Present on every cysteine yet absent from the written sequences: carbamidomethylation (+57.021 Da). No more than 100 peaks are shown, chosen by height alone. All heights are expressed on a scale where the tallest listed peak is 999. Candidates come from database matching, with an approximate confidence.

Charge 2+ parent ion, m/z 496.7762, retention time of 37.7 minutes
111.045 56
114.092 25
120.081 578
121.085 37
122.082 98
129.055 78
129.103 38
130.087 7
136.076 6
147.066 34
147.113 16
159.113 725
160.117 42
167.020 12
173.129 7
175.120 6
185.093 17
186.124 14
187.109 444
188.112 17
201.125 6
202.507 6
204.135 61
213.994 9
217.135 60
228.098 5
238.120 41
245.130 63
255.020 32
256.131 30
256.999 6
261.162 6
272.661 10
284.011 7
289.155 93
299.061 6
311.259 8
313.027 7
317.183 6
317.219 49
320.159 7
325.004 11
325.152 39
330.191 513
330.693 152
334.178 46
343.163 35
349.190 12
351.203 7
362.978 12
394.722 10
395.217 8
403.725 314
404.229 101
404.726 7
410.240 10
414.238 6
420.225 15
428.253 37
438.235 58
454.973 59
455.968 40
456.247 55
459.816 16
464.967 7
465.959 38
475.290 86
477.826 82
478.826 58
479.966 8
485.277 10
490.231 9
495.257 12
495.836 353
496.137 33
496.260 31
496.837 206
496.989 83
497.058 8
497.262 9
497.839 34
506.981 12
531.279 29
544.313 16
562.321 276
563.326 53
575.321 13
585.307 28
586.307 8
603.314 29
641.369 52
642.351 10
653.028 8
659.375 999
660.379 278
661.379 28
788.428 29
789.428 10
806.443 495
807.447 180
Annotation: 147.113 y1, 204.135 y2, 317.219 y3, 475.290 y5, 562.321 y6, 659.375 y7, 330.191 y7 2+, 806.443 y8, 403.725 y8 2+, 187.109 b2, 334.178 b3, 129.103 y1-H2O, 130.087 y1-NH3, 186.124 y2-H2O, 544.313 y6-H2O, 272.661 y6-H2O 2+, 641.369 y7-H2O, 642.351 y7-NH3, 788.428 y8-H2O, 394.722 y8-H2O 2+, 395.217 y8-NH3 2+, 159.113 a2, 173.129 int(SL-CO), 185.093 int(PS), 201.125 int(SL), 217.135 int(FP-CO), 238.120 int(PSA-H2O), 245.130 int(FP), 256.131 int(PSA), 343.163 int(PSAS), 456.247 int(PSASL), 120.081 imm. F, 121.085 imm. F isotope, 160.117 a2 isotope, 188.112 b2 isotope, 330.693 y7 2+ isotope, 404.229 y8 2+ isotope, 404.726 y8 2+ 2nd isotope, 563.326 y6 isotope, 660.379 y7 isotope, 661.379 y7 2nd isotope, 789.428 y8-H2O isotope, 807.447 y8 isotope
Top candidate: SVFPSASLGK
Confidence in the match: secure
Close rivals: none
Modifications: none | Precursor neutral mass: 991.538 Da

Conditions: The origin of the sample is Homo sapiens. Tandem mass spectra were obtained by HCD.